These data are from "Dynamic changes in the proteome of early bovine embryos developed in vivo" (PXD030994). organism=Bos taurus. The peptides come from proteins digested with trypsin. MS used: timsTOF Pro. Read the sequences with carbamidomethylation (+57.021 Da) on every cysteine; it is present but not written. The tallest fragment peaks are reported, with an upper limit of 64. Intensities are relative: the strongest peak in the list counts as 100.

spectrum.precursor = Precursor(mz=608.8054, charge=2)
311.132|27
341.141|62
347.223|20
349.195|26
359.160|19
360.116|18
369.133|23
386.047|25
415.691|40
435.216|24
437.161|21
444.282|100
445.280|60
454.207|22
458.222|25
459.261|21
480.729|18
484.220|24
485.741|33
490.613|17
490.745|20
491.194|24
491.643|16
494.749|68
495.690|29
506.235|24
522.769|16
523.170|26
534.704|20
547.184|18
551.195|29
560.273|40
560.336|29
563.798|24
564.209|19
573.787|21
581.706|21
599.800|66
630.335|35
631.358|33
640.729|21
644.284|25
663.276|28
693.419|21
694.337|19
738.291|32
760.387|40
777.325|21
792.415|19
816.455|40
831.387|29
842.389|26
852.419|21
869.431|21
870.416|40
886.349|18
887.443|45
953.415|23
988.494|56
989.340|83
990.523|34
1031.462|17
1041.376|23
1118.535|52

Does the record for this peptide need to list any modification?
None to report.

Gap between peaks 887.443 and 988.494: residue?
It works out to 101.051, which fits threonine (T) (residue mass 101.048).

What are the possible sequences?
VETQEGEPTVK
Probability correct: 99%
Alternatives: none close

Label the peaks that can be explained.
[(347.22, "y3"), (435.22, "y8-H2O^2"), (444.28, "y4"), (458.22, "b4"), (485.74, "y9-H2O^2"), (494.75, "y9^2"), (599.80, "parent-H2O^2"), (630.34, "y6"), (644.28, "b6"), (869.43, "y8-H2O"), (870.42, "y8-NH3"), (887.44, "y8"), (953.42, "b9-H2O"), (988.49, "y9")]

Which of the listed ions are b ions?
b4 and b6.

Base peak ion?
The ion at m/z 444.282 is y4, corresponding to the last 4 residues (PTVK), charge 1+.

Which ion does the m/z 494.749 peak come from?
The signal at m/z 494.749 corresponds to y9^2, namely the last 9 residues (TQEGEPTVK), charge 2+.